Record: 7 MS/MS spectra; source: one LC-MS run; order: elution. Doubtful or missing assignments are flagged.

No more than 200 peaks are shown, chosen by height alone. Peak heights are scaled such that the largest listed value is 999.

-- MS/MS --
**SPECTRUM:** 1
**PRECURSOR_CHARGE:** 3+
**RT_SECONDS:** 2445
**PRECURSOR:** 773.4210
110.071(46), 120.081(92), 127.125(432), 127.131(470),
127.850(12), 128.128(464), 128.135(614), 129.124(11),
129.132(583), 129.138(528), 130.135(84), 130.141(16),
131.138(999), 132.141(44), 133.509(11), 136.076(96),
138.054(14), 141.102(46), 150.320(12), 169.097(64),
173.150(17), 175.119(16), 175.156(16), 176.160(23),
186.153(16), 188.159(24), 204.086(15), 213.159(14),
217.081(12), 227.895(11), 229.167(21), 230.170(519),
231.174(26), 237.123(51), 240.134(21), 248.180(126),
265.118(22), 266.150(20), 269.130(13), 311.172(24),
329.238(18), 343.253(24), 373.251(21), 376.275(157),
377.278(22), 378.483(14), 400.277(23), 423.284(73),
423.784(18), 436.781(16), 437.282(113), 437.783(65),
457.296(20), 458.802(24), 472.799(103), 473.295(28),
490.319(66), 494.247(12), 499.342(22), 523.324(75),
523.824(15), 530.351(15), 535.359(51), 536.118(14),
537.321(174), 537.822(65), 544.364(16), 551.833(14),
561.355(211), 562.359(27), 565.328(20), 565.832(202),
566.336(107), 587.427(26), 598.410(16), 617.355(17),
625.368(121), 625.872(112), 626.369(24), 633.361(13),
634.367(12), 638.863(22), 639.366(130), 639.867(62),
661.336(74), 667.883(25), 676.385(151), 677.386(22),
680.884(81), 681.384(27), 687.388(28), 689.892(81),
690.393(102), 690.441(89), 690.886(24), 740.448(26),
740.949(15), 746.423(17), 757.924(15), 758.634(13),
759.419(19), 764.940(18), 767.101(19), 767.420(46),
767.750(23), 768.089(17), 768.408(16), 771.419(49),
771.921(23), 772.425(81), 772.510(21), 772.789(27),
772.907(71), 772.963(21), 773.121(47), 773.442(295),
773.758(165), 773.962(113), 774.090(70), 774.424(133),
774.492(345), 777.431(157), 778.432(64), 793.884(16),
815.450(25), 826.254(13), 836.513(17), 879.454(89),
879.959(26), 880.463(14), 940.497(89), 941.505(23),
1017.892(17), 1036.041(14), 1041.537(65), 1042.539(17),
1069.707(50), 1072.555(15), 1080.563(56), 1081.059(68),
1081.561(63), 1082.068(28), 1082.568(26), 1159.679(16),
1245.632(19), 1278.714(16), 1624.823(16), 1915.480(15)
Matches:
1. [+229.1629]-K[+229.1629]TGQAEGFTYTDANK[+229.1629] (prob. 0.99)
Cleavages seen: 13 of 14
Peak identities:
mz,ion
131.138,tag reporter
128.135,tag reporter
129.132,tag reporter
129.138,tag reporter
230.170,tag ion
127.131,tag reporter
128.128,tag reporter
127.125,tag reporter
561.355,y3
565.832,b7^2+
537.321,b6^2+
777.431,y5
376.275,y1
676.385,y4
639.366,b8^2+
437.282,b4^2+
566.336,b7^2+ iso1
472.799,b5^2+
690.393,b9^2+ iso1
136.076,immonium Y
120.081,immonium F
879.454,b12^2+
940.497,y6
130.135,tag reporter
680.884,b9-18^2+
689.892,b9^2+
490.319,y2
537.822,b6^2+ iso1
1041.537,y7
437.783,b4^2+ iso1
778.432,y5 iso1
639.867,b8^2+ iso1
237.123,int. TY-28
771.419,b10^2+
767.420,prec-18^3+
132.141,tag reporter iso1
473.295,y2-17
562.359,y3 iso1
681.384,b9-18^2+ iso1
231.174,tag ion iso1
879.959,b12^2+ iso1
587.427,b1
771.921,b10^2+ iso1
941.505,y6 iso1
767.750,prec-18^3+ iso1
265.118,int. TY
377.278,y1 iso1
677.386,y4 iso1
373.251,b3^2+
759.419,y5-18
1245.632,y9
1042.539,y7 iso1
768.089,prec-18^3+ iso2
130.141,tag reporter
880.463,b12^2+ iso2
217.081,int. TD

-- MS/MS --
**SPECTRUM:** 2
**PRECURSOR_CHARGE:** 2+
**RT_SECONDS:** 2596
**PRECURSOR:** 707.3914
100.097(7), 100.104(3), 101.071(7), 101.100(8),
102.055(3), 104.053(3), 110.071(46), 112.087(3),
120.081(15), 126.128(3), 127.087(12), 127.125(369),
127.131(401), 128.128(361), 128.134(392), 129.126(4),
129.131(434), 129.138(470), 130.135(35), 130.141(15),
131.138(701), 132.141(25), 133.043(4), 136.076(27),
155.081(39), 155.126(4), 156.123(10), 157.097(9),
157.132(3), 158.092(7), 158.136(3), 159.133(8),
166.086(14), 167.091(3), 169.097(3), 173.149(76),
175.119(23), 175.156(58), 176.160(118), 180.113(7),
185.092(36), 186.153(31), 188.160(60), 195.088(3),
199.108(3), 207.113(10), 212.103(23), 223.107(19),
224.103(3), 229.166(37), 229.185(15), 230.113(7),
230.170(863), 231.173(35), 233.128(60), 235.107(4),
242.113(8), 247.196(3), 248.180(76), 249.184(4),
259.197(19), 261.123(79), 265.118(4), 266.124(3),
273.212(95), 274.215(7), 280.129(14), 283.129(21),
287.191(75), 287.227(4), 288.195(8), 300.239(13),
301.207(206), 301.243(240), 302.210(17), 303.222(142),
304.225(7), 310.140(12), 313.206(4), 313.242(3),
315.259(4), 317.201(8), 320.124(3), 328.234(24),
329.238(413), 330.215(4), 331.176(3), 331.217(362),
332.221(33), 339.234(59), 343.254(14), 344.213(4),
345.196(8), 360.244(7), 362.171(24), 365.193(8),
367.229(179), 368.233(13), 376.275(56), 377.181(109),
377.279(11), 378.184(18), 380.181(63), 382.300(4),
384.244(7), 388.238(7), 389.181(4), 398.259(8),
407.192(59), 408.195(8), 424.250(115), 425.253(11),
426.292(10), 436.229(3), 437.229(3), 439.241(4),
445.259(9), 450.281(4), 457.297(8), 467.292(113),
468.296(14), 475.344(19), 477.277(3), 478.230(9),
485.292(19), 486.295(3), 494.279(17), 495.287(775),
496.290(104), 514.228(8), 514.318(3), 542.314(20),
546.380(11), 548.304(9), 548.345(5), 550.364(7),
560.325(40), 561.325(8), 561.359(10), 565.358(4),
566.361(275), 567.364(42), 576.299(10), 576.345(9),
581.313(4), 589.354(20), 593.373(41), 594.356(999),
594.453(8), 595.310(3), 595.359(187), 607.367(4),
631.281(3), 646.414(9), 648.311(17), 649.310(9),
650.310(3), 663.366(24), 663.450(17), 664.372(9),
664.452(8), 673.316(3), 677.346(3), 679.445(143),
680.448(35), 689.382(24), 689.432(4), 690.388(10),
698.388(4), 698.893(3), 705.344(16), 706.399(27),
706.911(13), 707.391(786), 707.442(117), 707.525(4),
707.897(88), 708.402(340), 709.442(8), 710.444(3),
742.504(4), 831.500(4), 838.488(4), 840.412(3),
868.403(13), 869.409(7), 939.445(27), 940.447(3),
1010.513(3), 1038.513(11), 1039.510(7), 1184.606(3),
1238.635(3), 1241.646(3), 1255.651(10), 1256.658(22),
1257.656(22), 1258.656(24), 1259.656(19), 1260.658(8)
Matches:
1. [+229.1629]-GTGMEYAVK[+229.1629] (prob. 0.90)
Cleavages seen: 8 of 8
Peak identities:
mz,ion
230.170,tag ion
707.391,prec^2+
131.138,tag reporter
129.138,tag reporter
129.131,tag reporter
127.131,tag reporter
128.134,tag reporter
127.125,tag reporter
128.128,tag reporter
707.897,prec^2+ iso1
287.191,b1
376.275,y1
130.135,tag reporter
231.173,tag ion iso1
136.076,immonium Y
939.445,b7
132.141,tag reporter iso1
259.197,a1
475.344,y2
705.344,b5
130.141,tag reporter
868.403,b6
546.380,y3
1038.513,b8
377.279,y1 iso1
576.299,b4
445.259,b3
548.304,a4
709.442,y4
288.195,b1 iso1
869.409,b6 iso1
388.238,b2
360.244,a2
1039.510,b8 iso1
698.388,prec-18^2+
129.126,tag reporter
838.488,y5
840.412,a6
104.053,immonium M
102.055,immonium E
1010.513,a8
677.346,a5
710.444,y4 iso1
126.128,tag reporter
940.447,b7 iso1
698.893,prec-18^2+ iso1

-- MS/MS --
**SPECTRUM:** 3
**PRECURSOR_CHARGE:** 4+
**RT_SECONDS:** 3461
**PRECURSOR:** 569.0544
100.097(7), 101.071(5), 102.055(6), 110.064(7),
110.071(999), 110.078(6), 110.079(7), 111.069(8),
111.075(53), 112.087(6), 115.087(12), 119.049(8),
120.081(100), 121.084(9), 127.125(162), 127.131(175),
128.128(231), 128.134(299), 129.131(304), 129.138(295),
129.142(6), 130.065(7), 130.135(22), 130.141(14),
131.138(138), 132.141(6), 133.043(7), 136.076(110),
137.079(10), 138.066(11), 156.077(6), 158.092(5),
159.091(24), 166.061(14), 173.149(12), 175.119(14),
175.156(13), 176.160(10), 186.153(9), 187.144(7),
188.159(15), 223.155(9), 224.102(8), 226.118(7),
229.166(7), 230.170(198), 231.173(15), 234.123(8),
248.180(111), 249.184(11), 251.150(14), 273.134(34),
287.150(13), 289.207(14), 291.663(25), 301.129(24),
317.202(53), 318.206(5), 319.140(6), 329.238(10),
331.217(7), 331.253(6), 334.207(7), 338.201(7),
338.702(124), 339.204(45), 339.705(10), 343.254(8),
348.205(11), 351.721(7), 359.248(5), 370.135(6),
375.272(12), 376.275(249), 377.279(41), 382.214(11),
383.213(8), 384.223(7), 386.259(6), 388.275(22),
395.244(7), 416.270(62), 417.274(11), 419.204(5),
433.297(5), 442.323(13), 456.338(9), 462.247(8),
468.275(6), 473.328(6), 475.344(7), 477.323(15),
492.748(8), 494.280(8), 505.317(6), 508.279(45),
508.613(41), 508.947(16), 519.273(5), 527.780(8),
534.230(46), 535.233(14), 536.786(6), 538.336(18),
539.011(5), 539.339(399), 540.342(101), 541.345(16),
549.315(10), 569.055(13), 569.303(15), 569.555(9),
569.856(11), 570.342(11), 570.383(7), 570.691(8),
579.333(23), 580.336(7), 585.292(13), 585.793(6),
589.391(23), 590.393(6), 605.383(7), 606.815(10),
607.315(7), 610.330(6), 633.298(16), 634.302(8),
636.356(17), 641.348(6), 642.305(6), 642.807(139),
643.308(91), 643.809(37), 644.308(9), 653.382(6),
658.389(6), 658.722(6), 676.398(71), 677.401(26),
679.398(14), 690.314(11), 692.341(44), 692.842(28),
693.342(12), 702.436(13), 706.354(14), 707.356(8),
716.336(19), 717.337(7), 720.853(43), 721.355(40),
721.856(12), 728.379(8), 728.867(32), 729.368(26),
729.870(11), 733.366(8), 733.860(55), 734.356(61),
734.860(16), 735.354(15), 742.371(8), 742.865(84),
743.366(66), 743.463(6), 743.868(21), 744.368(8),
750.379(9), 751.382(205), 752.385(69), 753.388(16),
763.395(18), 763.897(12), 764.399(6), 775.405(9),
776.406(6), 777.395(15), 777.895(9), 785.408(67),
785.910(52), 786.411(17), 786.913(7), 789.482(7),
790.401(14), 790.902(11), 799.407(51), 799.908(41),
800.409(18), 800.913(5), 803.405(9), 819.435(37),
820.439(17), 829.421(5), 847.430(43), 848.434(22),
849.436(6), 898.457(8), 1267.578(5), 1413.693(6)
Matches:
1. [+229.1629]-SVYGDFRDDVTLHYK[+229.1629] (prob. 0.99)
Cleavages seen: 14 of 14
Peak identities:
mz,ion
110.071,immonium H
539.339,y2
129.131,tag reporter
128.134,tag reporter
129.138,tag reporter
376.275,y1
128.128,tag reporter
751.382,b5
230.170,tag ion
127.131,tag reporter
127.125,tag reporter
642.807,b9^2+
131.138,tag reporter
338.702,y3^2+
136.076,immonium Y
540.342,y2 iso1
120.081,immonium F
643.308,b9^2+ iso1
742.865,b11^2+
676.398,y3
752.385,b5 iso1
743.366,b11^2+ iso1
416.270,b2
734.356,b11-17^2+
733.860,b11-18^2+
317.202,b1
799.407,b12^2+
534.230,int. DFRD
339.204,y3^2+ iso1
508.279,y10^3+
692.341,b10^2+
799.908,b12^2+ iso1
508.613,y10^3+ iso1
377.279,y1 iso1
819.435,y11^2+
643.809,b9^2+ iso2
273.134,int. HY-28
692.842,b10^2+ iso1
677.401,y3 iso1
301.129,int. HY
579.333,b3
388.275,a2
130.135,tag reporter
743.868,b11^2+ iso2
800.409,b12^2+ iso2
636.356,b4
753.388,b5 iso2
541.345,y2 iso2
734.860,b11-17^2+ iso1
508.947,y10^3+ iso2
569.303,prec^4+ iso1
231.173,tag ion iso1
251.150,int. LH
790.401,b12-18^2+
535.233,int. DFRD iso1
130.141,tag reporter
289.207,a1
569.055,prec^4+
585.292,b8^2+
693.342,b10^2+ iso2
790.902,b12-18^2+ iso1
417.274,b2 iso1
137.079,immonium Y iso1
339.705,y3^2+ iso2
569.555,prec^4+ iso2
223.155,int. LH-28
121.084,immonium F iso1
644.308,b9^2+ iso3
744.368,b11^2+ iso3
733.366,b5-18
898.457,b6
527.780,b7^2+
789.482,y4
395.244,y4^2+
580.336,b3 iso1
585.793,b8^2+ iso1
112.087,immonium R-17
658.389,y3-18
129.142,tag reporter
132.141,tag reporter iso1
610.330,y8^2+
359.248,y1-17
419.204,int. DFR
1267.578,b9-17
800.913,b12^2+ iso3
318.206,b1 iso1

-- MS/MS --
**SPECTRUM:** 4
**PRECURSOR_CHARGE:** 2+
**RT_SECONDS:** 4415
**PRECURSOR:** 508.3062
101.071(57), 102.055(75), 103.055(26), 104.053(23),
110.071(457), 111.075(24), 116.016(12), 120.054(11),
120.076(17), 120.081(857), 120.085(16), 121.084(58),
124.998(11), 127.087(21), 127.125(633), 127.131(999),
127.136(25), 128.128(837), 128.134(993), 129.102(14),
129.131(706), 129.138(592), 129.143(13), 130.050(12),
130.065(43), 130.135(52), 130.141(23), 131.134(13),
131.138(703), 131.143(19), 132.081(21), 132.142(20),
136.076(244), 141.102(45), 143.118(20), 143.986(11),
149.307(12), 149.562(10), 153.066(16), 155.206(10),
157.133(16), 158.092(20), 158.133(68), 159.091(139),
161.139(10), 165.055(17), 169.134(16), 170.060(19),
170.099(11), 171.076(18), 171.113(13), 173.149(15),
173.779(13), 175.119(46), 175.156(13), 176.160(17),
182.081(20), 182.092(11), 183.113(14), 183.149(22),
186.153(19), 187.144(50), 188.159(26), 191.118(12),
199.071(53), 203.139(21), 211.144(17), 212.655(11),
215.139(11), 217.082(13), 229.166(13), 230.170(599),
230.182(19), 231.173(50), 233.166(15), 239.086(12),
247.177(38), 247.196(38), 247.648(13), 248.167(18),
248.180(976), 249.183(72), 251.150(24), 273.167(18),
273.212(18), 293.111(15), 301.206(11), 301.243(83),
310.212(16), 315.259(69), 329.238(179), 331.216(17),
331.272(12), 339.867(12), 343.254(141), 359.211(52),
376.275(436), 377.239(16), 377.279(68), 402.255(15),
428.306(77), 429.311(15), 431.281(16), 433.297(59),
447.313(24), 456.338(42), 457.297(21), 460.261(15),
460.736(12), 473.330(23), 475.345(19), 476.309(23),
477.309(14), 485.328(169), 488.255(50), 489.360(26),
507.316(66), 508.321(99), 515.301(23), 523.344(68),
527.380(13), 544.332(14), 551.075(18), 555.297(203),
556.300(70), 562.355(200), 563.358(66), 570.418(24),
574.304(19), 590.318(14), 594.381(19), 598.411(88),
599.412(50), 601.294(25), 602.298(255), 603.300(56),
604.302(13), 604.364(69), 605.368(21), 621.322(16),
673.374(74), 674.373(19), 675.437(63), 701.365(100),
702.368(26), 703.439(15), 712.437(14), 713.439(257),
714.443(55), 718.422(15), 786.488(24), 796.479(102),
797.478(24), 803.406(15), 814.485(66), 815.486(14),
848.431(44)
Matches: unassigned

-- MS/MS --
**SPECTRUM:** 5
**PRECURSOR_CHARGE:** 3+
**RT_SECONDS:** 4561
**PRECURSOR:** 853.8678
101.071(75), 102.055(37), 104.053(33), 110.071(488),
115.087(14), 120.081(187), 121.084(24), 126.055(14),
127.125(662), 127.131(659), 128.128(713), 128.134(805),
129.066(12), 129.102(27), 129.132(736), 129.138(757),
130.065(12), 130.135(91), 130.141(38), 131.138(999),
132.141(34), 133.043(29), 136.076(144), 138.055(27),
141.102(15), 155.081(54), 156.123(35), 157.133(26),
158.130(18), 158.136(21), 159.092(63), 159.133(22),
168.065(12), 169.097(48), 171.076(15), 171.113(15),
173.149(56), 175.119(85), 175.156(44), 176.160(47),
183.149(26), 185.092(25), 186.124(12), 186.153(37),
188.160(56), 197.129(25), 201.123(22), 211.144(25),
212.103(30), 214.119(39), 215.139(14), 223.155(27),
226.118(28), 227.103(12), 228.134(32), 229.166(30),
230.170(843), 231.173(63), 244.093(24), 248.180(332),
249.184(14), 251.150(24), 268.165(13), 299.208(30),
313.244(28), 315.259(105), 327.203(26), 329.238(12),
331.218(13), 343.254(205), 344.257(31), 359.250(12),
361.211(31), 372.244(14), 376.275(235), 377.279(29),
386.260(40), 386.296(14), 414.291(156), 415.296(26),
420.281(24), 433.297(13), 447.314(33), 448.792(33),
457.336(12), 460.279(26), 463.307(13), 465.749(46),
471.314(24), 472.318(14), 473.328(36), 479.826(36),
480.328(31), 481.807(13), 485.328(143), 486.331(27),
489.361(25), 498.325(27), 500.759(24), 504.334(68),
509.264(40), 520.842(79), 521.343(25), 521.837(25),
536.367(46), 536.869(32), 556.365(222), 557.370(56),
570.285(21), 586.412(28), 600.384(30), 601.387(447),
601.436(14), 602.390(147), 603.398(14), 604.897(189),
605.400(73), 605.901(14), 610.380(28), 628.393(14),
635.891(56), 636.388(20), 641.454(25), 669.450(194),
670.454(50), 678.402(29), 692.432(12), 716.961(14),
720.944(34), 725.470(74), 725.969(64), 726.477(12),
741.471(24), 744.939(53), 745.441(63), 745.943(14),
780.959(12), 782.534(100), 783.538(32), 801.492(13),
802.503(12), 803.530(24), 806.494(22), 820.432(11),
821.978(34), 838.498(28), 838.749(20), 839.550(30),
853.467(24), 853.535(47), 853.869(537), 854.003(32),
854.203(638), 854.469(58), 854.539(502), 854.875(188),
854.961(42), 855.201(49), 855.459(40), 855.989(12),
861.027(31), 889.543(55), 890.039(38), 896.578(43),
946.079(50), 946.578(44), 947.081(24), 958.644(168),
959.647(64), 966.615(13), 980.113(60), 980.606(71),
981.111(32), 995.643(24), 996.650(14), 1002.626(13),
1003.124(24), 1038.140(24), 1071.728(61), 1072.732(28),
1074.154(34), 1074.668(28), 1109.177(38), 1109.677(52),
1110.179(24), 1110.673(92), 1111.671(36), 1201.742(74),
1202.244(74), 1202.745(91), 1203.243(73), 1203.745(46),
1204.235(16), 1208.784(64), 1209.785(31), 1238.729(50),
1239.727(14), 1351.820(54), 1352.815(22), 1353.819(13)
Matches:
1. [+229.1629]-LAAAILGGVDQIHIK[+229.1629]PGAK[+229.1629] (prob. 0.99)
Cleavages seen: 18 of 18
Peak identities:
mz,ion
131.138,tag reporter
230.170,tag ion
128.134,tag reporter
129.138,tag reporter
129.132,tag reporter
128.128,tag reporter
127.125,tag reporter
127.131,tag reporter
854.203,prec^3+ iso1
853.869,prec^3+
854.539,prec^3+ iso2
110.071,immonium H
601.387,y4
376.275,y1
556.365,b4
343.254,b1
669.450,b5
604.897,y7^2+
854.875,prec^3+ iso3
958.644,y5
414.291,b2
602.390,y4 iso1
485.328,b3
315.259,a1
782.534,b6
1110.673,b10
130.135,tag reporter
101.071,immonium Q
725.470,y9^2+
605.400,y7^2+ iso1
980.606,b15^2+ iso1
504.334,y3
1208.784,y7
959.647,y5 iso1
725.969,y9^2+ iso1
231.173,tag ion iso1
745.441,b13^2+ iso1
1071.728,y6
980.113,b15^2+
557.370,b4 iso1
889.543,y13^2+
155.081,int. PG
1351.820,b12
744.939,b13^2+
1109.677,y18^2+ iso1
946.079,y14^2+
670.454,b5 iso1
1238.729,b11
536.367,y6^2+
946.578,y14^2+ iso1
896.578,b8
214.119,int. AAA
890.039,y13^2+ iso1
1109.177,y18^2+
130.141,tag reporter
1111.671,b10 iso1
479.826,y5^2+
132.141,tag reporter iso1
447.314,y2
228.134,int. LGG
981.111,b15^2+ iso2
783.538,b6 iso1
536.869,y6^2+ iso1
480.328,y5^2+ iso1
861.027,y12^2+
1209.785,y7 iso1
344.257,b1 iso1
839.550,b7
377.279,y1 iso1
226.118,int. PGA
1072.732,y6 iso1
223.155,int. IH-28
486.331,b3 iso1
327.203,int. AAAI
415.296,b2 iso1
641.454,a5
1003.124,y15^2+ iso1
1110.179,y18^2+ iso2
244.093,int. DQ
251.150,int. IH
947.081,y14^2+ iso2
995.643,b9
1038.140,y16^2+
471.314,y5-17^2+
1352.815,b12 iso1
171.113,int. LG
603.398,y4 iso2
605.901,y7^2+ iso2
745.943,b13^2+ iso2
386.296,a2
996.650,b9 iso1
716.961,y9-17^2+
1239.727,b11 iso1
1353.819,b12 iso2
1002.626,y15^2+
457.336,a3
129.066,int. GA
692.432,y16^3+
359.250,y1-17
726.477,y9^2+ iso2

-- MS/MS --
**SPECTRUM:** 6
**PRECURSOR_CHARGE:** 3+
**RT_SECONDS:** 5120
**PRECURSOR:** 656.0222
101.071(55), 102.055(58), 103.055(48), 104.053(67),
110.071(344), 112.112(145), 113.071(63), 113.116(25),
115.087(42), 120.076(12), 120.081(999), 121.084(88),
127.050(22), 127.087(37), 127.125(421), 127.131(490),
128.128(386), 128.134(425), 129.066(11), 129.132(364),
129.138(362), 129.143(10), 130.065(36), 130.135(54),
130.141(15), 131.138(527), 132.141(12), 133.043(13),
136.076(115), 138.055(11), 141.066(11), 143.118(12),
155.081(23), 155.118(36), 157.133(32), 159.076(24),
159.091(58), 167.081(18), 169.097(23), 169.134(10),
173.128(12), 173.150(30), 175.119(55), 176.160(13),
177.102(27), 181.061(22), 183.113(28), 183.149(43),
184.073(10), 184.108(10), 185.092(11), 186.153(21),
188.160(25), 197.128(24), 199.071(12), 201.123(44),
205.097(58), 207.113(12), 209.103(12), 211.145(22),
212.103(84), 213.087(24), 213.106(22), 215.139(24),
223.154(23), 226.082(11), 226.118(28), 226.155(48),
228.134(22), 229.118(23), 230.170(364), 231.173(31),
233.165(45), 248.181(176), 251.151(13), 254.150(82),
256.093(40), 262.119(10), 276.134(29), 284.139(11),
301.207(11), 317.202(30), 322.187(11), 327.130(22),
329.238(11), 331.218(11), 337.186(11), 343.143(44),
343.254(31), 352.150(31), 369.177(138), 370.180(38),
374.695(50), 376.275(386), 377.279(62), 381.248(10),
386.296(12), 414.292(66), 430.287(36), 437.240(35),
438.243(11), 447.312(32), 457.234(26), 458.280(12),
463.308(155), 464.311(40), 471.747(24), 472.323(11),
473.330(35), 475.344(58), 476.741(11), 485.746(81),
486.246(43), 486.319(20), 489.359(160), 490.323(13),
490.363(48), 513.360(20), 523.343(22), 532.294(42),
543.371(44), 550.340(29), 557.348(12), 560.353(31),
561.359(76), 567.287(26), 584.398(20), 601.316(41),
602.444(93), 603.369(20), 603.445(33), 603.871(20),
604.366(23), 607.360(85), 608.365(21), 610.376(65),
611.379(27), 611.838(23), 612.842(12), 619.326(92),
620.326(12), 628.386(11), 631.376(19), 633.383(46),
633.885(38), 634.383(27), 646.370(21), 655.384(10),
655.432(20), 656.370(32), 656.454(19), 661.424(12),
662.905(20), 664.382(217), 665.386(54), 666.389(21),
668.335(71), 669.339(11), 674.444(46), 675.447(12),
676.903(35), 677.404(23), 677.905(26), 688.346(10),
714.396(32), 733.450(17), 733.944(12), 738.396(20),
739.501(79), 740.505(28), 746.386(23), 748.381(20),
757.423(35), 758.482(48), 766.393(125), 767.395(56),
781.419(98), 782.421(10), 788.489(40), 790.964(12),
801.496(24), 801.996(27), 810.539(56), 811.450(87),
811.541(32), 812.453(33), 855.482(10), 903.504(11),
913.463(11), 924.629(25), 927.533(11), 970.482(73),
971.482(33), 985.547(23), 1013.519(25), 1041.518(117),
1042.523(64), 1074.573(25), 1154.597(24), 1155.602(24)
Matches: no reliable match
Seems to contain ions of: [+229.1629]-SSQSFFGALFGGSSK[+229.1629], 3+, precursor 655.69. Ions: y1 376.275, y2 463.308, b3 532.294, y3 550.340, y4 607.360, b4 619.326, y5 664.382, b5 766.393, y6 811.450, b6 913.463, b7 970.482, b8 1041.518, b9 1154.597

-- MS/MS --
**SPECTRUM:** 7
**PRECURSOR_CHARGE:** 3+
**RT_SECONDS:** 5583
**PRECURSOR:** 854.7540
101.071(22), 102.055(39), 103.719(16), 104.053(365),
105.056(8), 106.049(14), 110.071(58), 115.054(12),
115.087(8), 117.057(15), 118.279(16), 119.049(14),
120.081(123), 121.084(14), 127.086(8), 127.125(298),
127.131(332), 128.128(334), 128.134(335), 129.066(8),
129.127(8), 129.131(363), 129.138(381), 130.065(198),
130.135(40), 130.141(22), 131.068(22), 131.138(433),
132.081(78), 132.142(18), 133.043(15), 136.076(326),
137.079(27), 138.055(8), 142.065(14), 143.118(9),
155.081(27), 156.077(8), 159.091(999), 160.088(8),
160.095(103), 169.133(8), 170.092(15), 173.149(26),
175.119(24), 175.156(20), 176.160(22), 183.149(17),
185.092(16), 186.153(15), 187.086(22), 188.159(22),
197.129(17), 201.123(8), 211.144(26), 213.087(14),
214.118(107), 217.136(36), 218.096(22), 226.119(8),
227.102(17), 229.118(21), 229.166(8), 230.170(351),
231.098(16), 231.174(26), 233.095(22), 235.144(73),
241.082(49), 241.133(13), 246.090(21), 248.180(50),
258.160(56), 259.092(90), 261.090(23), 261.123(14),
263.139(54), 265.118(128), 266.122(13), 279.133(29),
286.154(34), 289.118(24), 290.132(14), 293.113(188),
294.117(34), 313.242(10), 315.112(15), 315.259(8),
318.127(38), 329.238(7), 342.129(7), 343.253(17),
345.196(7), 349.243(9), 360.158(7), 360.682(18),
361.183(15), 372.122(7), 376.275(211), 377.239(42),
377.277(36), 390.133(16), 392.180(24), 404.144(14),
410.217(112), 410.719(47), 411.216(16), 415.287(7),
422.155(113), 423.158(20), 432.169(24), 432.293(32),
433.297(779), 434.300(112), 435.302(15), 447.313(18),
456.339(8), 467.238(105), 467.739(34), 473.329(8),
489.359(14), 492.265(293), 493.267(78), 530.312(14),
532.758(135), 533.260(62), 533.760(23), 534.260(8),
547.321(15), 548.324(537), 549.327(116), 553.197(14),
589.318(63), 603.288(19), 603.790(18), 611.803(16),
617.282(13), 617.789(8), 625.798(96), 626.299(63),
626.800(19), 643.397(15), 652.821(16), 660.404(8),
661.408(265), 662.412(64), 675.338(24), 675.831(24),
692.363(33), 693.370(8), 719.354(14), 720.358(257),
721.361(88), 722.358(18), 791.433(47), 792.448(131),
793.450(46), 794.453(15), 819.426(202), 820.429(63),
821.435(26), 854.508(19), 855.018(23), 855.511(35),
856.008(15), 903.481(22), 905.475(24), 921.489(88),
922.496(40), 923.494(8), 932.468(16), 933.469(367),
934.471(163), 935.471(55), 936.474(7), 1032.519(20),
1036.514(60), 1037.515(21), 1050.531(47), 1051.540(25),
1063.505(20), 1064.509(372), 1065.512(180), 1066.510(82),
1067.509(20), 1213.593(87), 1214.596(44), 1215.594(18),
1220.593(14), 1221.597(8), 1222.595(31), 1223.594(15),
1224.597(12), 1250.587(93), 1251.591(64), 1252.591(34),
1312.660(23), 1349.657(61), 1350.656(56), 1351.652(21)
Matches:
1. [+229.1629]-FDPMVNMWVYEEMIDGK[+229.1629] (prob. 0.99)
Cleavages seen: 16 of 16
Peak identities:
mz,ion
159.091,immonium W
433.297,y2
548.324,y3
131.138,tag reporter
129.138,tag reporter
1064.509,b7
933.469,b6
104.053,immonium M
129.131,tag reporter
230.170,tag ion
128.134,tag reporter
128.128,tag reporter
127.131,tag reporter
136.076,immonium Y
127.125,tag reporter
492.265,b2
661.408,y4
720.358,b4
376.275,y1
819.426,b5
293.113,int. YE
1065.512,b7 iso1
934.471,b6 iso1
792.448,y5
265.118,int. YE-28
120.081,immonium F
549.327,y3 iso1
422.155,int. YEE
434.300,y2 iso1
214.118,int. VN
160.095,immonium W iso1
1250.587,b8
259.092,int. EE
921.489,y6
721.361,b4 iso1
1213.593,y8
1066.510,b7 iso2
493.267,b2 iso1
235.144,int. VY-28
1251.591,b8 iso1
662.412,y4 iso1
589.318,b3
820.429,b5 iso1
1349.657,b9
1036.514,a7
1350.656,b9 iso1
258.160,int. WV-28
935.471,b6 iso2
263.139,int. VY
241.082,int. EE-18
791.433,a5
1050.531,y7
793.450,y5 iso1
1214.596,y8 iso1
377.239,b1
130.135,tag reporter
922.496,y6 iso1
102.055,immonium E
318.127,int. MW
377.277,y1 iso1
1252.591,b8 iso2
286.154,int. WV
294.117,int. YE iso1
692.363,a4
1222.595,a8
137.079,immonium Y iso1
821.435,b5 iso2
231.174,tag ion iso1
1051.540,y7 iso1
392.180,int. VYE
905.475,a6
432.169,int. NMW
1312.660,y9
261.090,int. EM
233.095,int. EM-28
130.141,tag reporter
903.481,y6-18
218.096,int. NM-28
1351.652,b9 iso2
246.090,int. NM
1037.515,a7 iso1
229.118,int. ID
423.158,int. YEE iso1
1032.519,y7-18
1067.509,b7 iso3
722.358,b4 iso2
1215.594,y8 iso2
132.142,tag reporter iso1
390.133,int. EEM
185.092,int. DP-28
231.098,int. EE-28
435.302,y2 iso2
1223.594,a8 iso1
643.397,y4-18
794.453,y5 iso2
121.084,immonium F iso1
290.132,int. MW-28
553.197,int. YEEM
530.312,y3-18
213.087,int. DP
404.144,int. YEE-18
266.122,int. YE-28 iso1
1224.597,a8 iso2
349.243,a1
105.056,immonium M iso1
129.127,tag reporter
201.123,int. ID-28
923.494,y6 iso2
693.370,a4 iso1
415.287,y2-18
360.158,int. MID
936.474,b6 iso3
372.122,int. EEM-18

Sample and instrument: The analysed material came from Oreochromis niloticus niloticus. Conditions of this sample: fraction: 10. Cleaved with trypsin. Spectra from Q Exactive, fragmentation method HCD.